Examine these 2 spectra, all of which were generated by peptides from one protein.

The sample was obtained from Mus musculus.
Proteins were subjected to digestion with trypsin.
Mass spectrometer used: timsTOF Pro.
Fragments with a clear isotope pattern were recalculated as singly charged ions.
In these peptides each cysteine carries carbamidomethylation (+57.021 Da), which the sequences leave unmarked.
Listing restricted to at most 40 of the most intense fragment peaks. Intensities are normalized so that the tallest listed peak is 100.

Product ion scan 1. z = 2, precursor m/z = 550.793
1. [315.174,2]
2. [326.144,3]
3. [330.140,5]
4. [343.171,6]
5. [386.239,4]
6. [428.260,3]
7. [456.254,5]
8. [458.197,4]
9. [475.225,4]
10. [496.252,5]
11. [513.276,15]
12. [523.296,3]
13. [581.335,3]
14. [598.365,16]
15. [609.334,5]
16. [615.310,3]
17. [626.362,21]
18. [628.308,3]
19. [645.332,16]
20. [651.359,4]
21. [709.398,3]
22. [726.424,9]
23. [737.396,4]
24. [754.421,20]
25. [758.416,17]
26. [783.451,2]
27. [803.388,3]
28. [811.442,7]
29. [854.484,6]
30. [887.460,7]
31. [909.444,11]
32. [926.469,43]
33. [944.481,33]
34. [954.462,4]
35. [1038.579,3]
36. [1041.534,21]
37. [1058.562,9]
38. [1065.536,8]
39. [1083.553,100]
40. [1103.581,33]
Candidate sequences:
#1 RGEIGLQGDR: 99%
Annotated peaks: 315.17: a(3), 326.14: b(3)-NH3, 330.14: y(3)-NH3, 343.17: b(3), 428.26: a(4), 456.25: b(4), 458.20: y(4)-NH3, 475.23: y(4), 496.25: b(5)-NH3, 513.28: b(5), 598.37: a(6), 609.33: b(6)-NH3, 626.36: b(6), 628.31: y(6)-NH3, 645.33: y(6), 726.42: a(7), 737.40: b(7)-NH3, 754.42: b(7), 758.42: y(7), 783.45: a(8), 811.44: b(8), 887.46: y(8), 909.44: b(9)-NH3, 926.47: b(9), 944.48: y(9)

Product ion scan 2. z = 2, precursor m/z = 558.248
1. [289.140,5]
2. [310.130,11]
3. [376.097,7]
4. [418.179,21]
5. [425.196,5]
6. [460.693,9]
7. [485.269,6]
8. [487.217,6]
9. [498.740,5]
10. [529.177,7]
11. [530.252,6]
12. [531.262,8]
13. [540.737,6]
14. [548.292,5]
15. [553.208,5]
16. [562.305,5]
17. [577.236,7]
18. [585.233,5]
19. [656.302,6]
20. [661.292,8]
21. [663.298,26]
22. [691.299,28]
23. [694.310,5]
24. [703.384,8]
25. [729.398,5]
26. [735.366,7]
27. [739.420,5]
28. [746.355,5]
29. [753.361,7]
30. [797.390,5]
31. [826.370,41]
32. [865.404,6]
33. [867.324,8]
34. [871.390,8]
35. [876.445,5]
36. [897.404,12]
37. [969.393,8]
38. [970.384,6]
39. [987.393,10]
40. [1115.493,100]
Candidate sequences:
#1 RCTLCYDK: 95%
Annotated peaks: 289.14: a(2), 418.18: b(3), 425.20: y(3), 531.26: b(4), 585.23: y(4), 663.30: a(5), 691.30: b(5), 969.39: b(7), 1115.49: parent

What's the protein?
Collagen alpha-5(VI) chain (Col6a5, A6H584).